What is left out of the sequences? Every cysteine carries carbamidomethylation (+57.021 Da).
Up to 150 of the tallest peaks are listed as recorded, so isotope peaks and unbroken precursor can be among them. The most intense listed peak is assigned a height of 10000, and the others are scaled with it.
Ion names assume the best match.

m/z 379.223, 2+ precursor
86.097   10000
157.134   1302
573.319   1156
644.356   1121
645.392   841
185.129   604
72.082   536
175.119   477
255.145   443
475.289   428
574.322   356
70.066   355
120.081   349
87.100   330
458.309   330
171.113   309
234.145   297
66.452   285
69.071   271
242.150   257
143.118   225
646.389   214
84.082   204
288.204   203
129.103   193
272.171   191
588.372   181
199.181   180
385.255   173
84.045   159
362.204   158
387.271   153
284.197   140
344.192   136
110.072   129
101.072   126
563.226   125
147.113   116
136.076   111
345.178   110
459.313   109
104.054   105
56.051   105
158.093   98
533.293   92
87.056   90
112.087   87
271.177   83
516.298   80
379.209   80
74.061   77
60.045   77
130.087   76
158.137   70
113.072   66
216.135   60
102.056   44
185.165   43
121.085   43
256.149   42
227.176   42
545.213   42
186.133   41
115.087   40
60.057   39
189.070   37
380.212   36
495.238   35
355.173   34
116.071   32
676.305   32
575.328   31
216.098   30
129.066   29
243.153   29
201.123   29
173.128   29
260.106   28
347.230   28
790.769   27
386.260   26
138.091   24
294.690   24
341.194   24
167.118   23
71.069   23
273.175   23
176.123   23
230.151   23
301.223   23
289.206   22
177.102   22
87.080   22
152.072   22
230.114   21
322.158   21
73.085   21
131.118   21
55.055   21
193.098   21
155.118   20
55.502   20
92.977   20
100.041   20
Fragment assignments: 70.066 -> imm. P | 71.069 -> imm. P+i | 86.097 -> imm. L/I | 87.100 -> imm. L/I+i | 101.072 -> int. AG-CO | 104.054 -> imm. M | 112.087 -> imm. R-NH3 | 129.066 -> int. AG | 157.134 -> a2 | 158.093 -> y1-NH3 | 158.137 -> a2+i | 167.118 -> b2-H2O | 175.119 -> y1 | 176.123 -> y1+i | 185.129 -> b2 | 186.133 -> b2+i | 189.070 -> int. GM | 242.150 -> b3 | 243.153 -> b3+i | 255.145 -> y2-NH3 | 256.149 -> y2-NH3+i | 260.106 -> int. AGM | 272.171 -> y2 | 273.175 -> y2+i | 385.255 -> y3 | 386.260 -> y3+i | 516.298 -> y4 | 573.319 -> y5 | 574.322 -> y5+i | 575.328 -> y5+2i | 644.356 -> y6
Hits:
1. IAGMLPR (confident, 99%)
Formula: C33H60N10O8S | Intensity explained: 68% | Bond coverage: 6 of 6 | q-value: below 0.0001 | Protein: Glucans biosynthesis glucosyltransferase H (Pden_1315, A1B1M6) | Protein positions: 641-647 | Organism: Paracoccus denitrificans | Measured neutral mass: 756.431 Da | Residues the ladder does not order: none
Another precursor seems to contribute: LGILQSK (2+, m/z 379.74): 147.113 -> y1 | 171.113 -> b2 | 234.145 -> y2 | 284.197 -> b3 | 362.204 -> y3 | 475.289 -> y4 | 588.372 -> y5 | 645.392 -> y6

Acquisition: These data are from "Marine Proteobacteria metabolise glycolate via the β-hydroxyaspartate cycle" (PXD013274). The specimen is from Paracoccus denitrificans PD1222. The sample: strain: PD1222; material: cells; time: mid-exponential phase; extract: SDS lysate, tryptic peptides (SP3). The protease used was trypsin. Instrument used: Q Exactive.